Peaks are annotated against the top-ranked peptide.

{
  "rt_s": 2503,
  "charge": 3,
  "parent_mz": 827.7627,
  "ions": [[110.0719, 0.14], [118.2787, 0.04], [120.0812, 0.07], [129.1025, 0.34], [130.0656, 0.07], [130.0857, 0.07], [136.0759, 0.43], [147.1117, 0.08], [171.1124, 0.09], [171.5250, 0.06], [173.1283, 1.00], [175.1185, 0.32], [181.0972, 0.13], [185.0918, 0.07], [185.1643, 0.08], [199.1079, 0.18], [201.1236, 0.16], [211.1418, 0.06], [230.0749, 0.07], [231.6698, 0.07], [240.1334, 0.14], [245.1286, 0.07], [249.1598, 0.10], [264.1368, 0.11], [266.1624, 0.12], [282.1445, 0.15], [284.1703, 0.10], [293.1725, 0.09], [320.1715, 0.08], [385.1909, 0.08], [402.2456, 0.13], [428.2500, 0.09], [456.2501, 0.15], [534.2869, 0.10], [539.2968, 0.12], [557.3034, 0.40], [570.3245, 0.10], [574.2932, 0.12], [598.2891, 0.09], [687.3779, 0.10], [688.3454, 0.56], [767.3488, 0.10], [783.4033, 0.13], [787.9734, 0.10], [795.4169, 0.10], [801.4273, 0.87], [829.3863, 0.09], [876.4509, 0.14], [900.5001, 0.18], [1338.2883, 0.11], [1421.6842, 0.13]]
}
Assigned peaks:
- 110.0719: imm(H)
- 129.1025: y1-H2O
- 130.0857: y1-NH3
- 136.0759: imm(Y)
- 147.1117: y1
- 171.1124: internal PT-CO
- 173.1283: a2
- 181.0972: internal PT-H2O
- 199.1079: internal PT
- 201.1236: b2
- 266.1624: y2-H2O
- 284.1703: y2
- 456.2501: y4
- 539.2968: y5-H2O
- 557.3034: b6
- 688.3454: y6
- 783.4033: y7-H2O
- 801.4273: y7
- 900.5001: y8
- 1421.6842: y12
Top hit: SLPTTGVLYKEDNYVIMTTAHK
P(correct): 90%
Molecular formula: C111H177N27O35S
Theoretical neutral mass: 2480.2621 Da
Share of listed intensity explained: 64%
Backbone bonds with an ion: 9 of 21
Order taken from the database: S1-L2, P3-G6, V7-K10, E11-Y14, M17-T18, T19-A20

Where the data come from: The sample is from Homo sapiens. Precursors were fragmented using HCD.